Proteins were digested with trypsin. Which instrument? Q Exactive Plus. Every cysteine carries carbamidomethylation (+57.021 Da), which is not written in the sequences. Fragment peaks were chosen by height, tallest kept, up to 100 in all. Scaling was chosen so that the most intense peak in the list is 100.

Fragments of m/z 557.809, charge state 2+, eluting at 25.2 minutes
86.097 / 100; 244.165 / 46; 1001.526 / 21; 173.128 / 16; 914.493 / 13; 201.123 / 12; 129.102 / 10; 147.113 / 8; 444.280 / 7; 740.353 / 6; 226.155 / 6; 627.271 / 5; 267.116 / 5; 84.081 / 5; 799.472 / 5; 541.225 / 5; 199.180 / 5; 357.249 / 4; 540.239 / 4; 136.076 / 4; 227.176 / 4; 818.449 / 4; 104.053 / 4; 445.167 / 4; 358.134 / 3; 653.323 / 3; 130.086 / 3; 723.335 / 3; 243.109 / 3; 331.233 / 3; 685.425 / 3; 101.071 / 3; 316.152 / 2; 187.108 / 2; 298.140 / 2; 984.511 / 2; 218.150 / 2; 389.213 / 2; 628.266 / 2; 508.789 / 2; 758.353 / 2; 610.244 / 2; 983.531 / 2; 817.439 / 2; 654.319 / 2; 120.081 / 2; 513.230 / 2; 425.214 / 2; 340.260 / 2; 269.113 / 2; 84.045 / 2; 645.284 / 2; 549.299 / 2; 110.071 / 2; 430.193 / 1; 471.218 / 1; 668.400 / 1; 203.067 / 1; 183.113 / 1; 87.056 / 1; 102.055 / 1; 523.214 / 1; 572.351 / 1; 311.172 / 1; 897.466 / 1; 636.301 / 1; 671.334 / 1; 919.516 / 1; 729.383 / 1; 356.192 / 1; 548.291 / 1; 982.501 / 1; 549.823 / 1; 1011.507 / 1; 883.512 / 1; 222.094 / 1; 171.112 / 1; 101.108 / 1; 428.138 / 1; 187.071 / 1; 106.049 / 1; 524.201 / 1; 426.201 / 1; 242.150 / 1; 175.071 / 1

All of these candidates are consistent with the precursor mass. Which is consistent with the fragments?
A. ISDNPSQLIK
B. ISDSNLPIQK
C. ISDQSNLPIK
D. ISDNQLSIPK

Best fit: D

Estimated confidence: 99%
Peaks accounted for: Q-NH3 immonium at 84.045, K-NH3 immonium at 84.081, L/I immonium at 86.097, N immonium at 87.056, Q immonium at 101.071, K immonium at 101.108, y1-H2O at 129.102, y1-NH3 at 130.086, y1 at 147.113, a2 at 173.128, int SD-CO at 175.071, b2-H2O at 183.113, b2 at 201.123, int SD at 203.067, y2-H2O at 226.155, int QL at 242.150, int NQ at 243.109, y2 at 244.165, b3-H2O at 298.140, b3 at 316.152, int NQL at 356.192, y3 at 357.249, int DNQ at 358.134, b4 at 430.193, y4 at 444.280, int SDNQ at 445.167, int DNQL at 471.218, b5-H2O at 540.239, b5-NH3 at 541.225, precursor-NH3²⁺ at 549.299, b6-H2O at 653.323, y6-NH3 at 668.400, b6 at 671.334, y6 at 685.425, b7-H2O at 740.353, y7 at 799.472, y8-NH3 at 897.466, y8 at 914.493, y9 at 1001.526